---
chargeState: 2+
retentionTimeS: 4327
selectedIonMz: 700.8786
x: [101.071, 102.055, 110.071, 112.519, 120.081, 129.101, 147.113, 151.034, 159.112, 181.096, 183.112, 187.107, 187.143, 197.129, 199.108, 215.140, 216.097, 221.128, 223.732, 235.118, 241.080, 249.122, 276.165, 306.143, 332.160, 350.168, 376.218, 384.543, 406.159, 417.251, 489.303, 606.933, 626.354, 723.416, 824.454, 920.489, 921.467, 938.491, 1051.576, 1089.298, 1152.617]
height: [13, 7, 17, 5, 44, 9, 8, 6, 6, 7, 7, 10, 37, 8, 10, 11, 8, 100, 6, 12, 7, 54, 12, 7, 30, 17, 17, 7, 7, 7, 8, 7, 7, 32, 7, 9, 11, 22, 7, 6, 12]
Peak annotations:
a2	221.13
b2	249.12
immonium F	120.08
TI-CO internal	187.14
y7	723.42
b3-H2O	332.16
y9	938.49
immonium H	110.07
b3	350.17
y4	376.22
PH internal	235.12
y11	1152.62
y9-NH3	921.47
TI internal	215.14
TP internal	199.11
y9-H2O	920.49
y1-H2O	129.10
y1	147.11
TI-H2O internal	197.13
NT internal	216.10
y5	489.30
y6	626.35
TP-H2O internal	181.10
y8	824.45
y10	1051.58
Best match: TFTINTPHIGATK
Probability: 99%
Alternative assignments: none in contention
Modifications: none | Formula: C63H101N17O19 | Cleavages seen: 9 of 12 | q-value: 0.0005

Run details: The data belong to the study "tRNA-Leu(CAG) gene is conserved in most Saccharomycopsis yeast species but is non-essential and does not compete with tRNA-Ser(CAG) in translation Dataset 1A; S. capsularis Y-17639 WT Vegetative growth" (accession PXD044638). Sample species: Saccharomycopsis capsularis. Recorded for this sample: strain: NRRL Y-17639; genotype: wild type; material: cells; medium: YPD agar; time: vegetative growth, 3 days. The enzyme used for digestion was trypsin. MS2 spectra: HCD, acquired on Q Exactive.